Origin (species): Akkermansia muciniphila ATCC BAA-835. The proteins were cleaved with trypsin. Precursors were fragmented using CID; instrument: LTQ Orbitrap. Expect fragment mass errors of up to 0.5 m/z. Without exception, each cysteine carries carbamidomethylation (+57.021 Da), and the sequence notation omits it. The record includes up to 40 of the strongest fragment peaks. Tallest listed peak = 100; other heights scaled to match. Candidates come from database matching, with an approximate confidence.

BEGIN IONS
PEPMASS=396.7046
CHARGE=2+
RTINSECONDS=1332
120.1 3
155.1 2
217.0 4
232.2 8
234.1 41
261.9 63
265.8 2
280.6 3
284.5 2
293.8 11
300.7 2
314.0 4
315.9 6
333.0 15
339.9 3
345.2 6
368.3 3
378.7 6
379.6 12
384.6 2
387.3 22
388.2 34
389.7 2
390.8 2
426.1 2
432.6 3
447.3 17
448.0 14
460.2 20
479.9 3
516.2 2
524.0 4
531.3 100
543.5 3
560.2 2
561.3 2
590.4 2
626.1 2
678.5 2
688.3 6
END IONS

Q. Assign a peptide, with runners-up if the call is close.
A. {"NFADLGR": "99%"}

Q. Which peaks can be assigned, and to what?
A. 232.2 [y2], 345.2 [y3], 460.2 [y4], 531.3 [y5], 339.9 [y6++], 261.9 [b2], 333.0 [b3], 448.0 [b4], 234.1 [a2], 387.3 [prec-H2O++], 120.1 [imm(F)]

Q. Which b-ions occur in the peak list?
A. b2, b3 and b4.